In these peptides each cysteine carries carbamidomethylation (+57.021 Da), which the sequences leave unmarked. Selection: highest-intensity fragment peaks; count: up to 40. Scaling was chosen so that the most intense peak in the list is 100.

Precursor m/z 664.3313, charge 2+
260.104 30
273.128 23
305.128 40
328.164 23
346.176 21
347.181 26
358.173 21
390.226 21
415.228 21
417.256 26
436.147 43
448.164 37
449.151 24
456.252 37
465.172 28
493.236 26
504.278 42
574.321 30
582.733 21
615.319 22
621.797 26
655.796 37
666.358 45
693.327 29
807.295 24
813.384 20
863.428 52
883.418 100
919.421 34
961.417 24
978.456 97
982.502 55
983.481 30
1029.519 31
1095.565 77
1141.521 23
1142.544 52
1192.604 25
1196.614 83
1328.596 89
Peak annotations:
| m/z | ion |
|---|---|
| 574.321 | y4 |
| 883.418 | y7 |
| 982.502 | y8 |
| 1095.565 | y9 |
| 1196.614 | y10 |
| 346.176 | b3 |
| 328.164 | b3-H2O |
Candidate sequences:
  MTLVGHDNWVR (prob. 0.98)
Formula: C58H90N18O16S | Precursor mass error: -1.7 ppm | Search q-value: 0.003 | Species: Homo sapiens | Precursor neutral mass: 1326.648 Da | Order taken from the database: G5-D7, N8-R11

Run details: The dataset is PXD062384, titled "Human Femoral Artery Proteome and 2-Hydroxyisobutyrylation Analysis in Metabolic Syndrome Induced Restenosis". The sample under study is from Homo sapiens. The protein sample was treated with trypsin for digestion. Spectrometer: timsTOF Pro. Multiply charged fragments may be listed at their singly charged m/z, since the data were charge-deconvoluted.